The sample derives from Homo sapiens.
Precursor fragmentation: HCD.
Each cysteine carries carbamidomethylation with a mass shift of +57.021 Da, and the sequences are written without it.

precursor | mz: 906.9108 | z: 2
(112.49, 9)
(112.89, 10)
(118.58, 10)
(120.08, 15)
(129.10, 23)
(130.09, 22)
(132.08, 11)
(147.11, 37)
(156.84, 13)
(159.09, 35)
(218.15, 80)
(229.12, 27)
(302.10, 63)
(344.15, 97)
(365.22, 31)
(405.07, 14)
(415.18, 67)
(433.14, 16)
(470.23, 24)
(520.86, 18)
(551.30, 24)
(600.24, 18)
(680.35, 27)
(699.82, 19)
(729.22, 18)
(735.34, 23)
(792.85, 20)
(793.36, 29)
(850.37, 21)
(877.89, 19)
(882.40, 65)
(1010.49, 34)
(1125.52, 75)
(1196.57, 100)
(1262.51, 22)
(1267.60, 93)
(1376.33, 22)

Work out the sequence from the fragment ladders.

Precursor record: m/z 906.9108 | charge 2+ | neutral mass 1811.807 Da.

With water plus a proton (19.018) as the starting point, the y ladder from the C-terminus reads:
y1 147.11: +128.09 = K
y2 218.15: +71.04 = A
y3 365.22: +147.07 = F
y4 551.30: +186.08 = W
y5 680.35: +129.05 = E
y7 882.40: +202.05 = a gap (could be D + S, in either order)
y8 1010.49: +128.09 = K
y9 1125.52: +115.03 = D
y10 1196.57: +71.05 = A
y11 1267.60: +71.03 = A
What remains between the final y ion and the whole peptide (MH+)? 545.21 = unidentified residues

b ladder, starting at 1.007 for a proton, read from the N-terminus:
b2 229.12: +228.11 = a gap (could be D + L/I, or E + V, or M + P, in either order)
b3 344.15: +115.03 = D
b4 415.18: +71.03 = A
b 1262.51: +847.33 = unidentified residues

From b 415.18, y 1267.60 and the neutral mass: 131.04 = M

Together the steps give <228.11>DAMAADK<202.05>EWFAK, with each open stretch written as its mass.

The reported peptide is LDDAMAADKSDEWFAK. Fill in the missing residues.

LD accounts for the 228.11 gap (calc. 228.111).
SD accounts for the 202.05 gap (calc. 202.059).
Calculated mass 1811.804 Da; observed 1811.807 Da.

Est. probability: 99%
Fragment ions: [(120.08, "F immonium"), (129.10, "y1-H2O"), (130.09, "y1-NH3"), (147.11, "y1"), (159.09, "W immonium"), (218.15, "y2"), (229.12, "b2"), (302.10, "int. DDA"), (344.15, "b3"), (365.22, "y3"), (415.18, "b4"), (433.14, "int. DDAM"), (551.30, "y4"), (680.35, "y5"), (699.82, "y12²⁺"), (735.34, "y13²⁺"), (792.85, "y14²⁺"), (850.37, "y15²⁺"), (882.40, "y7"), (1010.49, "y8"), (1125.52, "y9"), (1196.57, "y10"), (1262.51, "b12"), (1267.60, "y11")]